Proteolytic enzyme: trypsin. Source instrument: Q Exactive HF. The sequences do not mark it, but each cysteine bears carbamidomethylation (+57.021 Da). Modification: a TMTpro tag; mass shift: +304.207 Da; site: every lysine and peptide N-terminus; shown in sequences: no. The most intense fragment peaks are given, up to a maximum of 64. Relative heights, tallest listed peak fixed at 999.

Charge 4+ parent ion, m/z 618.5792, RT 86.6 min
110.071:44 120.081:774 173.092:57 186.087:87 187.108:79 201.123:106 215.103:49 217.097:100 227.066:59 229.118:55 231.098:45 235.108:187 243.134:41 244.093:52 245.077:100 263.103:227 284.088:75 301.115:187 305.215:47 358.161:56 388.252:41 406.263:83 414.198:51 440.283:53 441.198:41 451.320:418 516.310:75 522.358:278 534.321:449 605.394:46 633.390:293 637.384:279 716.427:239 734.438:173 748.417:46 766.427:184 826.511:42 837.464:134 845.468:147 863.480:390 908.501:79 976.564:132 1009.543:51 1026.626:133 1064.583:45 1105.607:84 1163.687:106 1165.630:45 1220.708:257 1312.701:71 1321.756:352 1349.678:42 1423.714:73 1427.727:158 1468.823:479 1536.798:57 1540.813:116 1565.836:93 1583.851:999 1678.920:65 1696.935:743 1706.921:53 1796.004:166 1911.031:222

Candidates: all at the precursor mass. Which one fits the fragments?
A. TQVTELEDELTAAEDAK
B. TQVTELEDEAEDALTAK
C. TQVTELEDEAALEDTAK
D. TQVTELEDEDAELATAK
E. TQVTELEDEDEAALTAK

Selected: A, TQVTELEDELTAAEDAK. Matches among the b and y ions: 15 for A, 10 for B, 10 for C, 10 for D and 10 for E.

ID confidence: confident
Explained peaks:
- 451.320: y1+ +K
- 522.358: y2+ +A
- 637.384: y3+ +D
- 766.427: y4+ +E
- 837.464: y5+ +A
- 908.501: y6+ +A
- 1009.543: y7+ +T
- 406.263: b1+ +T
- 534.321: b2+ +Q
- 633.390: b3+ +V
- 734.438: b4+ +T
- 863.480: b5+ +E
- 976.564: b6+ +L
- 1105.607: b7+ +E
- 1349.678: b9+ +DE
- 748.417: y4-H2O+
- 516.310: b2-H2O+
- 716.427: b4-H2O+
- 845.468: b5-H2O+
- 605.394: a3+
- 358.161: int LED
- 305.215: cleaved tag